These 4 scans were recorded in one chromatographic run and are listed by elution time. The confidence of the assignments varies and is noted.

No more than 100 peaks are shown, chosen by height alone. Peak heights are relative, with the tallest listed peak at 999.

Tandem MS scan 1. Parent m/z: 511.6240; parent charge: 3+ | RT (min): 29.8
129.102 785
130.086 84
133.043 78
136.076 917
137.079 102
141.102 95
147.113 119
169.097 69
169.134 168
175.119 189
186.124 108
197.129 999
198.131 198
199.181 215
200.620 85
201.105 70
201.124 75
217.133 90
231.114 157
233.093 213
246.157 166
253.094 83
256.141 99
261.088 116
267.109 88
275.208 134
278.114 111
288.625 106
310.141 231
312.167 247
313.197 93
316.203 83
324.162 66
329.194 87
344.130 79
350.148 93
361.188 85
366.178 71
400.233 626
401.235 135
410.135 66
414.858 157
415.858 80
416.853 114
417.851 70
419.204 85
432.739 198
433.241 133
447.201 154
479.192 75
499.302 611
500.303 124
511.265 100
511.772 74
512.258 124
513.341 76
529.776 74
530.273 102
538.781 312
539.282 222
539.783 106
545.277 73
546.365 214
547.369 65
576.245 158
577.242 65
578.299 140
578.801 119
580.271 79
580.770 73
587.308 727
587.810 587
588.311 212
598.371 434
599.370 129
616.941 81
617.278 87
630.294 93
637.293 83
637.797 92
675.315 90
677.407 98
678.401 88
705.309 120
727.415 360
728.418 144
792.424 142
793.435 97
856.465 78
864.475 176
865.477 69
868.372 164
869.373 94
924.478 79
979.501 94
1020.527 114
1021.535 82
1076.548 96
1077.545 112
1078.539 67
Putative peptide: IIK(cam)TPMDMGTIKK
Match probability: 0.35
Peak labels: 129.102 y1-H2O, 199.181 a2, 546.365 y5, 792.424 y7, 275.208 y2, 147.113 y1, 1020.527 y9, 677.407 y6, 130.086 y1-NH3, 1021.535 y9 13C, 856.465 b7, 513.341 b4, 547.369 y5 13C

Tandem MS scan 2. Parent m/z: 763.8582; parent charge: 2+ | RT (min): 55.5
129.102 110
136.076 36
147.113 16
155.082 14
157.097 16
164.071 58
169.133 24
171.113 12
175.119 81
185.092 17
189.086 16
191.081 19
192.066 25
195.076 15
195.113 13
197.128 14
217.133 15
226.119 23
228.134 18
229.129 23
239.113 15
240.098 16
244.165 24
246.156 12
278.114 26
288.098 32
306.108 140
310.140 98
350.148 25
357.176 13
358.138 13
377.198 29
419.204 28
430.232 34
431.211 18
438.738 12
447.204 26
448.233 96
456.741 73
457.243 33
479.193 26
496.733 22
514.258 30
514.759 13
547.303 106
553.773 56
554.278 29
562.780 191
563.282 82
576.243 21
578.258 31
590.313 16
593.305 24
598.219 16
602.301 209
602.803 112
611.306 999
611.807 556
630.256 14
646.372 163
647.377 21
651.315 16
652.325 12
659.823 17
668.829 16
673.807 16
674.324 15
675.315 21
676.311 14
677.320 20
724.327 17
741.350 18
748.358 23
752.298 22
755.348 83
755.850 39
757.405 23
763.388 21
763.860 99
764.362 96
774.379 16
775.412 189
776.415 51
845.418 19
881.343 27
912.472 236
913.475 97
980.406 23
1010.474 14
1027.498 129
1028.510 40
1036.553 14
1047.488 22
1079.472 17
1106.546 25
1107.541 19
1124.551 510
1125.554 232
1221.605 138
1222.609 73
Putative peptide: (fo)-YNPPDHEVVAMAR
Match probability: 0.85
Modified residues: formylation on the N-terminus
Error: +2.3 ppm
Order not fixed by the main ion series: none
Peak labels: 611.306 y11++, 611.807 y11++ 13C, 1124.551 y10, 912.472 y8, 1125.554 y10 13C, 602.301 y11-H2O++, 562.780 y10++, 775.412 y7, 646.372 y6, 306.108 b2, 1221.605 y11, 1027.498 y9, 602.803 y11-H2O++ 13C, 547.303 y5, 763.860 p++, 310.140 internal PPD, 913.475 y8 13C, 764.362 p++ 13C, 448.233 y4, 755.348 p-NH3++, 563.282 y10++ 13C, 175.119 y1, 456.741 y8++, 1222.609 y11 13C, 164.071 a1, 553.773 y10-H2O++, 776.415 y7 13C, 1028.510 y9 13C, 755.850 p-NH3++ 13C, 136.076 imm Y, 457.243 y8++ 13C, 288.098 b2-H2O, 578.258 internal PDHEV, 514.258 y9++, 554.278 y10-H2O++ 13C, 377.198 y3, 881.343 b7, 278.114 a2, 350.148 internal PDH, 192.066 b1, 1106.546 y10-H2O, 229.129 y2-NH3, 757.405 y7-H2O, 980.406 b8, 752.298 b6, 647.377 y6 13C, 576.243 internal PPDHE, 1107.541 y10-H2O 13C, 431.211 y4-NH3, 1079.472 b9, 598.219 b5-NH3, 1010.474 y9-NH3, 514.759 y9++ 13C, 195.113 internal PP, 171.113 internal VA, 246.156 y2

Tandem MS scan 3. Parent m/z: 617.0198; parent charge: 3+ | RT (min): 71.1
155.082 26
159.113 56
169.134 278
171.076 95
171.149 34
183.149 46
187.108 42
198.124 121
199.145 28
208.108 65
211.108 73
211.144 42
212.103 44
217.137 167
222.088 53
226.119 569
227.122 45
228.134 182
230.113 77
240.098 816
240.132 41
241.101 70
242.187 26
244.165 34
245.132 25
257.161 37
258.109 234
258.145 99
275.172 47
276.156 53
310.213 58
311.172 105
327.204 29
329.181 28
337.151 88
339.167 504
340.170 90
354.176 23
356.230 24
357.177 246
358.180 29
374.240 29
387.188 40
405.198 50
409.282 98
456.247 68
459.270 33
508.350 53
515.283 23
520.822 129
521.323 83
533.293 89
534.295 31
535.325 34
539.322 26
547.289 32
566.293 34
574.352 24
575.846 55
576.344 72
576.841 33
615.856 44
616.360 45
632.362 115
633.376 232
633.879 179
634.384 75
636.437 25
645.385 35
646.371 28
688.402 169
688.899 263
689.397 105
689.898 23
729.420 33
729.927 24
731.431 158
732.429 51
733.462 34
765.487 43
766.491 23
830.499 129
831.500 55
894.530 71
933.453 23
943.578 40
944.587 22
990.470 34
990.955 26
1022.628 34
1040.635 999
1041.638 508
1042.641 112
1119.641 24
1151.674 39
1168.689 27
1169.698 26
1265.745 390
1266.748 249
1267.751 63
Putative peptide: (fo)-AASVVQPQPLVVVKEEK
Match probability: 0.90
Modified residues: formylation on the N-terminus
Error: +1.0 ppm
Order not fixed by the main ion series: A1-A2, E16-K17
Peak labels: 1040.635 y9, 240.098 b3-H2O, 226.119 internal QP, 1041.638 y9 13C, 339.167 b4-H2O, 1265.745 y11, 688.899 y12-NH3++, 1266.748 y11 13C, 357.177 b4, 258.109 b3, 633.376 y11++, 228.134 internal VQ, 633.879 y11++ 13C, 688.402 y12-H2O++, 731.431 y6, 520.822 y9++, 830.499 y7, 198.124 internal QP-CO, 632.362 y5, 1042.641 y9 13C2, 689.397 y12-NH3++ 13C, 258.145 y2-H2O, 409.282 internal PLVV, 171.076 b2, 340.170 b4-H2O 13C, 533.293 y4, 521.323 y9++ 13C, 230.113 a3, 634.384 y11++ 13C2, 576.344 y10-H2O++ 13C, 241.101 b3-H2O 13C, 456.247 b5, 1267.751 y11 13C2, 310.213 internal PLV, 159.113 internal SV-CO, 831.500 y7 13C, 575.846 y10-H2O++, 276.156 y2, 508.350 internal PLVVV, 732.429 y6 13C, 405.198 y3, 183.149 internal PL-CO, 227.122 internal QP 13C, 187.108 internal SV, 211.144 internal PL, 387.188 y3-H2O, 943.578 y8, 1151.674 y10-NH3, 171.149 internal VV-CO, 535.325 internal PQPLV, 1022.628 y9-H2O, 566.293 b6-H2O, 576.841 y10-H2O++ 13C2, 534.295 y4 13C, 327.204 internal VVQ, 358.180 b4 13C, 329.181 a4, 199.145 internal VV, 1168.689 y10, 1169.698 y10 13C, 515.283 y4-H2O, 354.176 internal QPQ, 689.898 y12-NH3++ 13C2, 944.587 y8 13C

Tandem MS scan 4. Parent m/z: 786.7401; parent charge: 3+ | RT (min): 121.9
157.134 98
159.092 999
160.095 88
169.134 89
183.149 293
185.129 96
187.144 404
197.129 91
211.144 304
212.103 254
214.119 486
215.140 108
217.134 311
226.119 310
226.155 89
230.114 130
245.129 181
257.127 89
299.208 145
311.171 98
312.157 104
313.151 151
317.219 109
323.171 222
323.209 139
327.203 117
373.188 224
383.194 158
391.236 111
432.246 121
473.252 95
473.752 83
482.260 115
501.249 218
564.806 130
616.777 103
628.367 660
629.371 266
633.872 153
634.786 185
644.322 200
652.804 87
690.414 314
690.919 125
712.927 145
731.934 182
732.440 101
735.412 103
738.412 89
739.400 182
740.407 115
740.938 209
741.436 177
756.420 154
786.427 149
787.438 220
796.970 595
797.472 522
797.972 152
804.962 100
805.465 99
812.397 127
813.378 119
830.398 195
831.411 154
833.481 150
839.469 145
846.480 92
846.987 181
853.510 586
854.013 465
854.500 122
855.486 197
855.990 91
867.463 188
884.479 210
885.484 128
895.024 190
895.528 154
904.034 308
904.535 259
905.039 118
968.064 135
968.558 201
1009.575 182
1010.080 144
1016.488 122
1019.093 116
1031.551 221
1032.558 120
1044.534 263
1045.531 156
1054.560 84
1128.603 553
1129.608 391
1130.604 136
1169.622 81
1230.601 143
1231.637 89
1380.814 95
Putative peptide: TLW(diox)KHQFAWPFQQPVDAVK
Match probability: 0.60
Peak labels: 159.092 imm W, 628.367 y6, 1128.603 y10, 187.144 a2, 1129.608 y10 13C, 629.371 y6 13C, 1044.534 b8, 373.188 internal PFQ, 1031.551 y9, 501.249 internal PFQQ, 884.479 y8, 867.463 y8-NH3, 739.400 y7-NH3, 383.194 internal PVDA, 1045.531 b8 13C, 756.420 y7, 299.208 y3-H2O, 1230.601 b9, 1130.604 y10 13C2, 564.806 y10++, 885.484 y8 13C, 432.246 y4, 1032.558 y9 13C, 482.260 internal PVDAV, 740.407 y7-NH3 13C, 317.219 y3, 215.140 b2, 312.157 internal PVD, 197.129 b2-H2O, 738.412 y7-H2O, 160.095 imm W 13C

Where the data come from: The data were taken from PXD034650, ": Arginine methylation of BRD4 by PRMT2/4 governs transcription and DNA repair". Sample organism: Homo sapiens. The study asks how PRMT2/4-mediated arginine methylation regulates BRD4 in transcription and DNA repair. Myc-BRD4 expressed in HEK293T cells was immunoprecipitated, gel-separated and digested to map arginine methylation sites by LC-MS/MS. Experimental condition: strain: HEK293T; material: Myc-BRD4 immunoprecipitate gel band; genotype: overexpression of Myc-BRD4. The protease used was trypsin. Instrument: Orbitrap Fusion Lumos; fragmentation: HCD.